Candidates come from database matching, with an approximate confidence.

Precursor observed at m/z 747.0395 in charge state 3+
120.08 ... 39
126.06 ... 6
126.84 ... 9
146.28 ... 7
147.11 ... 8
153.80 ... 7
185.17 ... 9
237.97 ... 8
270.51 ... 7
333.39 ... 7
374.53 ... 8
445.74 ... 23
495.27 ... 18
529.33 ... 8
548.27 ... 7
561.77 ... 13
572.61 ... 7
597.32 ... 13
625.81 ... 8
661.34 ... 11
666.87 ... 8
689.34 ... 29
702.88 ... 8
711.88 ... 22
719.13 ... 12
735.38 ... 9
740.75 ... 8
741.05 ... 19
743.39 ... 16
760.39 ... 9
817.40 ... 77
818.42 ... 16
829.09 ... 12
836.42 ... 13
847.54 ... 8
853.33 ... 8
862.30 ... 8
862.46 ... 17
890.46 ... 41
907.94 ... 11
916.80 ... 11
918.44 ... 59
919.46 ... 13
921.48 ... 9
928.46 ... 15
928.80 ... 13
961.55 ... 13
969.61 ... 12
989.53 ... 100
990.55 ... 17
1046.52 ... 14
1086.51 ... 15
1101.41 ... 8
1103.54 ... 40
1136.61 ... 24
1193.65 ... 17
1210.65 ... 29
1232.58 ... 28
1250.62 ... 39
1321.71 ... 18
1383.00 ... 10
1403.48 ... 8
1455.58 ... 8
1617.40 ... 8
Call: IFRPDNFVFGQTGAGNNWAK
How sure: 0.90
Modifications: none
Molecular formula: C103H147N29O28
Monoisotopic mass: 2238.0970 Da
Precursor error: -0.2 ppm
Bond coverage: 10 of 19
From protein: Tubulin beta chain (Btub, D9YM19)
Protein positions: 77-96
Cleavage: one end was not made by the enzyme
Stretches of unproven order: I1-N6, G15-A19
Peak labels: 147.11: y1 | 689.34: y6 | 760.39: y7 | 817.40: y8 | 918.44: y9 | 1046.52: y10 | 1103.54: y11 | 1250.62: y12 | 625.81: y12++ | 743.39: b6 | 890.46: b7 | 445.74: b7++ | 989.53: b8 | 495.27: b8++ | 1136.61: b9 | 597.32: b10++ | 661.34: b11++ | 711.88: b12++ | 1086.51: y11-NH3 | 1232.58: y12-H2O | 741.05: precursor-H2O+++ | 120.08: immonium F

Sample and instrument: The specimen is from Diplonema papillatum. Recorded for this sample: strain: ATCC 50162; material: cells; medium: ocean salt medium with 1% horse serum and 0.04% yeast extract; time: late exponential phase. Digested with trypsin. The instrument in this experiment was LTQ Orbitrap Elite. The software merged each recognised isotope cluster into one peak at charge 1.